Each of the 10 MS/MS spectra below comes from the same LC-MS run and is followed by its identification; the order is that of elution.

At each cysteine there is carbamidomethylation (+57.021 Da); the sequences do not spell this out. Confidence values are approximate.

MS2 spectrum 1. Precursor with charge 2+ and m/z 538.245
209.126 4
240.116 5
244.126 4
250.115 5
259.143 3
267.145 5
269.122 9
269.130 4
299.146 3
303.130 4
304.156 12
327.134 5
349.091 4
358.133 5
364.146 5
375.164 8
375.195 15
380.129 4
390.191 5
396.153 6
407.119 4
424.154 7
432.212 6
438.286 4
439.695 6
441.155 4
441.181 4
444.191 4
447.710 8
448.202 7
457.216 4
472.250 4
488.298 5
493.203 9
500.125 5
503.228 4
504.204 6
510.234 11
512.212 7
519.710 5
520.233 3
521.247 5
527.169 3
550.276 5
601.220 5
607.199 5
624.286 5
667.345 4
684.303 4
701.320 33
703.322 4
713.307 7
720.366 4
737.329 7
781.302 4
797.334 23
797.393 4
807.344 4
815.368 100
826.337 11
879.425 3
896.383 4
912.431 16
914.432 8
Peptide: YPNYYAER (0.95)
Chemical formula: C50H66N12O15 | Cleavages seen: 5 of 7 | Observed mass: 1074.475 Da
Peak labels:
y6+ 815.368
y5+ 701.320
y7+ 912.431
y3+ 375.195
y2+ 304.156
y7-H2O++ 447.710
b3+ 375.164
y7-NH3++ 448.202
internal NYYA 512.212
internal YY 327.134
internal YAE 364.146
b3-NH3+ 358.133
y5-NH3+ 684.303

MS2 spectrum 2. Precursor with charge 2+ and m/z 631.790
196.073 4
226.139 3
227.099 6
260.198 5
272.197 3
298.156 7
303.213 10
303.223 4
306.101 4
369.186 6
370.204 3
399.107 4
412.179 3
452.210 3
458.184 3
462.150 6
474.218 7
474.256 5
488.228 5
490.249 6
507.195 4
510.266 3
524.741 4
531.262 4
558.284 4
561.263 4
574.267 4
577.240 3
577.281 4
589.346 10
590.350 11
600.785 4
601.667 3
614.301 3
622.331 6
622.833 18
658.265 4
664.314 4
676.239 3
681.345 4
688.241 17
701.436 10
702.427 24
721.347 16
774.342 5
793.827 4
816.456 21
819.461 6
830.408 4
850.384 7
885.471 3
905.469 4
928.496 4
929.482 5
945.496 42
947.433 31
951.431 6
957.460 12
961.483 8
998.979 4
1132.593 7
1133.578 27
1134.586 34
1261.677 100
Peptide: SDLPEGSSDDIK (0.90)
Chemical formula: C51H83N13O24 | Cleavages seen: 7 of 11 | Observed mass: 1261.565 Da
Peak labels:
y9+ 947.433
y7+ 721.347
y8+ 850.384
y9++ 474.218
y4+ 490.249
y2+ 260.198
y5+ 577.281
y6+ 664.314

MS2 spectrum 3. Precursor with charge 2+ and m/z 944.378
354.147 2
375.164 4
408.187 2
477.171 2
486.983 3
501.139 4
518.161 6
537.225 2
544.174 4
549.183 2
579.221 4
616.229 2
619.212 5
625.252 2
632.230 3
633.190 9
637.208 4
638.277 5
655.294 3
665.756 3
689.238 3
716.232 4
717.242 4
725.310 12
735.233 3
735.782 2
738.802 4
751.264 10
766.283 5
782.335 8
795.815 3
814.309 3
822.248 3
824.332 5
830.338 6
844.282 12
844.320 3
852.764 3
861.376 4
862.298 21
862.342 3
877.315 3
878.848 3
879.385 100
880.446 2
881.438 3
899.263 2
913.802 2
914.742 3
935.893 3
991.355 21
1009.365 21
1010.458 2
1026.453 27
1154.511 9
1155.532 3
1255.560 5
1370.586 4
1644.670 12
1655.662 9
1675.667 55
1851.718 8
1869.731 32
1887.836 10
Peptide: DQGGCDTQFPGSTCETK (0.99)
Chemical formula: C74H114N22O32S2 | Cleavages seen: 9 of 16 | Observed mass: 1886.741 Da
Peak labels:
y8+ 879.385
y9+ 1026.453
b9-H2O+ 991.355
b8+ 862.298
b9+ 1009.365
b8-H2O+ 844.282
y15+ 1644.670
y6+ 725.310
b6+ 633.190
y10+ 1154.511
y7+ 782.335
b5+ 518.161
y5+ 638.277
y11+ 1255.560
y12+ 1370.586
b7-H2O+ 716.232
b5-NH3+ 501.139
y8-H2O+ 861.376
internal PGSTCE 632.230

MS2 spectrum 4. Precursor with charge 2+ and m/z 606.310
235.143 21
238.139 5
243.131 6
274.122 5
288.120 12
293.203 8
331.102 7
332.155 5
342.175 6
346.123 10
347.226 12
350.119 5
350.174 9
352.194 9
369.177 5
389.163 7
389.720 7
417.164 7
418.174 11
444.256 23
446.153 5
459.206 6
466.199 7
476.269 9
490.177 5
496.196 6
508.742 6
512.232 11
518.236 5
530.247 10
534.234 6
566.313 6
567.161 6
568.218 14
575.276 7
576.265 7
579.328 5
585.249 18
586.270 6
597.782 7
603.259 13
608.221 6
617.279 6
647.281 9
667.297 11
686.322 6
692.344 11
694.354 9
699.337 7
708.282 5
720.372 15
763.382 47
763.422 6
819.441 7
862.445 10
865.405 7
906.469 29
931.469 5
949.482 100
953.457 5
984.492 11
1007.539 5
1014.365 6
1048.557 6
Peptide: YVSVATDEISK (0.99)
Chemical formula: C53H86N12O20 | Cleavages seen: 7 of 10 | Observed mass: 1210.605 Da
Peak labels:
y9+ 949.482
y7+ 763.382
a2+ 235.143
y3+ 347.226
internal ATD 288.120
y6+ 692.344
internal TDE 346.123
y8+ 862.445
b3+ 350.174
y4+ 476.269
b8+ 865.405
internal ATDE 417.164
y10+ 1048.557
internal TDEI 459.206
b3-H2O+ 332.155
y9-H2O+ 931.469

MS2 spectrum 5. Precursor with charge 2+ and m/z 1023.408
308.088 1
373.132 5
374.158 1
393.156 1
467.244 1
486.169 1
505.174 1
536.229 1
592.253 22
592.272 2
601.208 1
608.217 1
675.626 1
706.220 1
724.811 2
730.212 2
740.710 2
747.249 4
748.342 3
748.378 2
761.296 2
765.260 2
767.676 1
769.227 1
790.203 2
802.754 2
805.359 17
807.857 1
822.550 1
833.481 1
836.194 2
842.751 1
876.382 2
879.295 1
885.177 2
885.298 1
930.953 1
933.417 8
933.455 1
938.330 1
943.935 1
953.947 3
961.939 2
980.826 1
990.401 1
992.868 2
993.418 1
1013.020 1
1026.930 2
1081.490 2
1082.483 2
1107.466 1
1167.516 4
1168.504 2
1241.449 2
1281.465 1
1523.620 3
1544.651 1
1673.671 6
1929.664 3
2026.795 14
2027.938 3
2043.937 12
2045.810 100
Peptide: ENEMCTNSFQGGVGACER (0.90)
Chemical formula: C79H124N26O32S3 | Cleavages seen: 7 of 17 | Observed mass: 2044.801 Da
Peak labels:
precursor+ 2045.810
y5+ 592.253
y8+ 805.359
y9+ 933.417
y15+ 1673.671
b3+ 373.132
y11+ 1167.516
b6-H2O+ 747.249
y7+ 748.342
b6+ 765.260
b10+ 1241.449
b7+ 879.295
b11-NH3+ 1281.465
b4-H2O+ 486.169

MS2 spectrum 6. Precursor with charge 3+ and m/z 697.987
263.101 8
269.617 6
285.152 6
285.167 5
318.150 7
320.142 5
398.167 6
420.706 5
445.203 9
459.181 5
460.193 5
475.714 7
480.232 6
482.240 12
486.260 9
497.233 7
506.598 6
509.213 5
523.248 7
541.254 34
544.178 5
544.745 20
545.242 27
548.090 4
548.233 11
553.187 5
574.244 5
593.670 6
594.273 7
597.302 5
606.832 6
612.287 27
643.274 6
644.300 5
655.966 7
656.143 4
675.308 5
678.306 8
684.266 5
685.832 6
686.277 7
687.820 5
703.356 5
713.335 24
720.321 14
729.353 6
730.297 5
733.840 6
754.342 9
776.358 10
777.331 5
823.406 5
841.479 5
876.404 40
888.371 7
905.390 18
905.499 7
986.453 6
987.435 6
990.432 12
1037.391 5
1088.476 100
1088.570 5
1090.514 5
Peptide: FDVETQQGVPDYTAPCHK (0.90)
Chemical formula: C91H134N24O31S | Cleavages seen: 8 of 17 | Observed mass: 2090.939 Da
Peak labels:
y9+ 1088.476
y7+ 876.404
y4+ 541.254
y5+ 612.287
y6+ 713.335
y9++ 544.745
b8+ 905.390
b6+ 720.321
internal PDYTA 548.233
y12-NH3++ 678.306
b2+ 263.101
b8-NH3+ 888.371
y10++ 594.273
b9-H2O+ 986.453
internal QGV 285.152
b9-NH3+ 987.435
b5-H2O+ 574.244

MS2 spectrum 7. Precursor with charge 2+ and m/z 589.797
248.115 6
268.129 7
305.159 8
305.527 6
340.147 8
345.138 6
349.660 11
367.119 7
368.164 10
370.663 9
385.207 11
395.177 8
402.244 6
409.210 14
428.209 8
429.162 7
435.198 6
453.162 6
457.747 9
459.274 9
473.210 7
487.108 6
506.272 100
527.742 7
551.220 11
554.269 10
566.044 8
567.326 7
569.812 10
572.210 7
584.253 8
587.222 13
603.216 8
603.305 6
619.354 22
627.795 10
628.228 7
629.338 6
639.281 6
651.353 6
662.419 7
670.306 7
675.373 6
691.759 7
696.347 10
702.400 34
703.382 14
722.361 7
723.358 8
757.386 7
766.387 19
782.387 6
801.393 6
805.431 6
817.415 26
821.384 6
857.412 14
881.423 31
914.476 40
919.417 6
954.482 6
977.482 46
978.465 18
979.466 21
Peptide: VTPDM(ox)LPSFR (0.99)
Chemical formula: C52H83N13O16S | Cleavages seen: 6 of 9 | Observed mass: 1177.579 Da
Peak labels:
y4+ 506.272
y8-CH4SO+ 914.476
y7+ 881.423
y7-CH4SO+ 817.415
y5+ 619.354
y8+ isotope 979.466
y6+ 766.387
y8+ 978.465
b8+ 857.412
y2-NH3+ 305.159

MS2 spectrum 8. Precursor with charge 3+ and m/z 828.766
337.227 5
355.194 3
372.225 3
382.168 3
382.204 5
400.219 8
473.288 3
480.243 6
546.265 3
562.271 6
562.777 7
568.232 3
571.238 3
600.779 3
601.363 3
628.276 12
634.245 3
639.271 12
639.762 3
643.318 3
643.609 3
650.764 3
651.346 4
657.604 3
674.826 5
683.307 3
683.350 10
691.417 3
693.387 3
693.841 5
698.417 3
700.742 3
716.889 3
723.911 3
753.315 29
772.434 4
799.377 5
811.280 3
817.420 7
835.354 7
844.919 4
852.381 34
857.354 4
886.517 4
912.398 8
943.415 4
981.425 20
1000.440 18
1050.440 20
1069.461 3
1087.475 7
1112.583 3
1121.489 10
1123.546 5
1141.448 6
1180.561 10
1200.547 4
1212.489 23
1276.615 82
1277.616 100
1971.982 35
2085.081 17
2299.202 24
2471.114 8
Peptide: GQTLINGLKPVYISGDSLSFSCK (0.90)
Chemical formula: C110H178N28O35S | Cleavages seen: 8 of 22 | Observed mass: 2483.276 Da
Peak labels:
y18+ 1971.982
y21+ 2299.202
y9+ 1000.440
y19+ 2085.081
y5+ 628.276
b4+ 400.219
y10+ 1087.475
b4-H2O+ 382.204
y11+ 1200.547
y8+ 943.415
y11++ 600.779
a4+ 372.225
y10-H2O+ 1069.461

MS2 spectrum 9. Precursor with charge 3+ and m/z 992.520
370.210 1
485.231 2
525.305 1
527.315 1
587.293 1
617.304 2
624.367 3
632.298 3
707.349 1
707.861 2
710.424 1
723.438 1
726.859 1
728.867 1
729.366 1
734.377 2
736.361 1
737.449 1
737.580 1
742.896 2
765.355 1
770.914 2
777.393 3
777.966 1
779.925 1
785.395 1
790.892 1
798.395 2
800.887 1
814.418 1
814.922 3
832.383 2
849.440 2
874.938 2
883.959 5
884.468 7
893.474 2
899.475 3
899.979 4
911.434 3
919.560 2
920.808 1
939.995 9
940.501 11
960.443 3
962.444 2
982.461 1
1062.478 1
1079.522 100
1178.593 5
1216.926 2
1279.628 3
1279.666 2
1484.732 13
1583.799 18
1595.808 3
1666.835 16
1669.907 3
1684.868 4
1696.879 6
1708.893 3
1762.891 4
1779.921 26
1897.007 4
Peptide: GLAQDFAEQPIKDAVITVPAFFNQAER (0.90)
Chemical formula: C135H207N35O41 | Cleavages seen: 14 of 26 | Observed mass: 2974.538 Da
Peak labels:
y9+ 1079.522
b17-H2O+ 1779.921
b15+ 1583.799
b14+ 1484.732
b18-NH3++ 940.501
b18-H2O++ 939.995
b16+ 1696.879
y10+ 1178.593
b17++ isotope 899.979
b18+ 1897.007
y7+ 911.434
y11+ 1279.628
b6+ 632.298
internal PIKDAV 624.367
b9+ 960.443
b17++ 899.475
y5+ 617.304
b8+ 832.383
b5+ 485.231
internal PIKDA 525.305
b13++ 707.349
y8+ 982.461
b4+ 370.210

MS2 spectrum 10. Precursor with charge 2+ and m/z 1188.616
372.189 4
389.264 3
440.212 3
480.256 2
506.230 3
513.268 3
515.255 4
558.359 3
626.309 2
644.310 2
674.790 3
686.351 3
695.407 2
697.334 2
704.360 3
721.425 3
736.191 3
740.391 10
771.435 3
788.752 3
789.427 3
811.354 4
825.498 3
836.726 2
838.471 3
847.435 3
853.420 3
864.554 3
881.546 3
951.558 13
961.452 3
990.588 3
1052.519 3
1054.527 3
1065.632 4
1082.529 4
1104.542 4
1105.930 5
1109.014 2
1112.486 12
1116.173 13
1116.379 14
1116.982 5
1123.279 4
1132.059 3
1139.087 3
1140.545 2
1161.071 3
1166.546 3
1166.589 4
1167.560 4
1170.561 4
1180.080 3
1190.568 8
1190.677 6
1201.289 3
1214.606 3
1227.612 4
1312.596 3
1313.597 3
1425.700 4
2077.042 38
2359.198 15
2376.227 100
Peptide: VISPDNLLVITVATEDTDGFTR (0.90)
Chemical formula: C104H170N26O37 | Cleavages seen: 9 of 21 | Observed mass: 2375.217 Da
Peak labels:
precursor+ 2376.227
y19+ 2077.042
b9+ 951.558
y10+ 1112.486
y13+ 1425.700
y7+ 811.354
y20++ 1082.529
y21++ 1139.087
y12+ isotope 1313.597
y12+ 1312.596
internal PDNL 440.212
y4+ 480.256
b6+ 626.309

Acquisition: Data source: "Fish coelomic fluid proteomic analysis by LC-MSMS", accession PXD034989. The proteins had been digested by trypsin. Acquired on timsTOF Pro.